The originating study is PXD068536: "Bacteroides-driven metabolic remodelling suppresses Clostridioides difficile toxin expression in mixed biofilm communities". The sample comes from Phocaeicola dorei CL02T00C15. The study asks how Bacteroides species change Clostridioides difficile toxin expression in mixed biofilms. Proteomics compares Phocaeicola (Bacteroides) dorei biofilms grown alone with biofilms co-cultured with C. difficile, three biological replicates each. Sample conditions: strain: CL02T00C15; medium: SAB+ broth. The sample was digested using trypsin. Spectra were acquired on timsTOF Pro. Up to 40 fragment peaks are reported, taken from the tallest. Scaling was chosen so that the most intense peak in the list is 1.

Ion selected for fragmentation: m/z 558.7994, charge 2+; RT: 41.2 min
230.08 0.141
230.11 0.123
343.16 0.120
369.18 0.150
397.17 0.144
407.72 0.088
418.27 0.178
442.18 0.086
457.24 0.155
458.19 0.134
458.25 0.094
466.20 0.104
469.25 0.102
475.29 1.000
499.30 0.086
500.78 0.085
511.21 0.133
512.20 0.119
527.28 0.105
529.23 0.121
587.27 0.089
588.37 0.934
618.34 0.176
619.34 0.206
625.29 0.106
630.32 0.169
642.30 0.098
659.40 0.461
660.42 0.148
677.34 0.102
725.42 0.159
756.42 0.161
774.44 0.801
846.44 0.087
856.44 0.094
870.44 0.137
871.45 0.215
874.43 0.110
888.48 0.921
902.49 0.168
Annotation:
418.27 → y4
475.29 → y5
588.37 → y6
659.40 → y7
774.44 → y8
888.48 → y9
343.16 → b3
458.19 → b4
529.23 → b5
642.30 → b6
756.42 → y8-H2O
871.45 → y9-NH3
511.21 → b5-H2O
512.20 → b5-NH3
625.29 → b6-NH3
230.08 → internal ND
Putative IDs:
1. DLNDALGGLTK (99%)
Modified residues: none
Formula: C47H81N13O18
Backbone bonds with an ion: 6 of 10
Measured neutral mass: 1115.584 Da